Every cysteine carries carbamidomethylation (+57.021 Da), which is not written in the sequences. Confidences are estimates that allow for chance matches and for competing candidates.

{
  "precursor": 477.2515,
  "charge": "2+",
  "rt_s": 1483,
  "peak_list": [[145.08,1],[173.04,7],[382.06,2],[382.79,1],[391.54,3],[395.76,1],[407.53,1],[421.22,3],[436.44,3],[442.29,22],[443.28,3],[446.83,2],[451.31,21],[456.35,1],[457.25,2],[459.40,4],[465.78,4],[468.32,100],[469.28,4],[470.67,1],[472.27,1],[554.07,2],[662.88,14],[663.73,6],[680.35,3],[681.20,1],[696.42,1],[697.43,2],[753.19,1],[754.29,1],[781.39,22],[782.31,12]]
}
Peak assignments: 680.35 = y6; 781.39 = y7; 391.54 = y7(2+); 173.04 = b2; 468.32 = p-18(2+); 681.20 = y6+i; 782.31 = y7+i
What it could be:
  TATSLEGFK [fairly confident]
Modified residues: none | Calculated mass: 952.4866 Da | Precursor mass error: +2.0 ppm | Backbone bonds with an ion: 2 of 8 | Protein: ABC transporter substrate-binding protein (B2M23_13675, A0AAC9QVZ9) | Location: 149-157 | Organism: Eubacterium limosum | Precursor neutral mass: 952.488 Da | Order not shown by the fragments: T1-A2, S4-K9

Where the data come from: The biological source of the sample is Eubacterium limosum. Recorded for this sample: strain: ATCC 8486; genome: CP019962.1; material: cells; treatment: gamma-butyrobetaine as growth substrate; dose: 50 mM; medium: defined anaerobic low salt medium. Digestion: trypsin. Spectra were acquired on Orbitrap Fusion. Fragment m/z values are accurate only to about 0.5.